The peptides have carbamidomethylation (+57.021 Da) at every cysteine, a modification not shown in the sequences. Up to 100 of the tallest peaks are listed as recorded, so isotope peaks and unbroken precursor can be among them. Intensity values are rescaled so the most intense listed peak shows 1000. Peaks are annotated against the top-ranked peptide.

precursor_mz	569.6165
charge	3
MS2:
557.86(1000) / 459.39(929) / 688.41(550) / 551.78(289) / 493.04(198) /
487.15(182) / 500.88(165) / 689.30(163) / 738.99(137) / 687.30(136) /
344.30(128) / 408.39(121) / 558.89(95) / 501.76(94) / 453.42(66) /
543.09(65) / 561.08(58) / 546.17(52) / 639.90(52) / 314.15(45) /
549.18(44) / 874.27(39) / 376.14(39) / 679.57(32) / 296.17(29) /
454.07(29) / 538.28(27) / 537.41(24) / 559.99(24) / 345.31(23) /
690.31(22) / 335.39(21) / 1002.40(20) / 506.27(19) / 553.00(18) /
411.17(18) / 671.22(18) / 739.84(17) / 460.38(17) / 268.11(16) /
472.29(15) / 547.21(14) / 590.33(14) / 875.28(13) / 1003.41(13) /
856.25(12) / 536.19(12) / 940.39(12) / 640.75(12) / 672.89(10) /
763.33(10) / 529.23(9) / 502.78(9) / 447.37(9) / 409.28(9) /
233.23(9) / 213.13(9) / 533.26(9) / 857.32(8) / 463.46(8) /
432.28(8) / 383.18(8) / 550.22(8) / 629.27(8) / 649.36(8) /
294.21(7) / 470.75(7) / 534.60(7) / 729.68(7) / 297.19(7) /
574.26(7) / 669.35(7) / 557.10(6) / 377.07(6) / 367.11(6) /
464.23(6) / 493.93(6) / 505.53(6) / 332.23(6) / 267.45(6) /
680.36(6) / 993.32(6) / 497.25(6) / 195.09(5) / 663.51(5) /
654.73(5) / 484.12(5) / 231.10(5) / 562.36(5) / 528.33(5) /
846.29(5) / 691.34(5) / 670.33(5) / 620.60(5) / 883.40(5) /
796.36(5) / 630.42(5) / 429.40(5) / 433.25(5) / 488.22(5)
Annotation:
ion	m/z
b3-H2O	314.15
y7 2+	344.30
y8 2+	408.39
y13 3+	459.39
y14-H2O 3+	487.15
y14 3+	493.04
y10 2+	500.88
y11 2+	557.86
y12 2+	639.90
y7	687.30
y13 2+	688.41
y14 2+	738.99
b8-H2O	874.27
b8-H2O M+1	875.28
b9-H2O	1002.40
b9-H2O M+1	1003.41
Peptide call: ETTPYDGQKPGTSGLR
How sure: confident
Other candidates: n/a
Monoisotopic mass: 1705.8271 Da | Precursor mass error: +0.3 ppm | Share of listed intensity explained: 68% | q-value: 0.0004 | Protein: phosphoglucomutase (alpha-D-glucose-1,6-bisphosphate-dependent) (KP509_27G009600, A0A8T2RF79) | Neutral mass: 1705.828 Da | Order not shown by the fragments: E1-T2, G7-Q8, P10-R16

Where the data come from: The biological source of the sample is Ceratopteris richardii. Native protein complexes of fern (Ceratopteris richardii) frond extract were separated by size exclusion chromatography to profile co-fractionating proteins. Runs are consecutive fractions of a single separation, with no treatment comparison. Sample conditions: run type: fraction series; material: frond extract; extract: native extract, size exclusion chromatography. The proteins were cleaved with trypsin. The data come from Orbitrap Fusion. Fragments were measured at unit resolution, so match them within 0.5 m/z.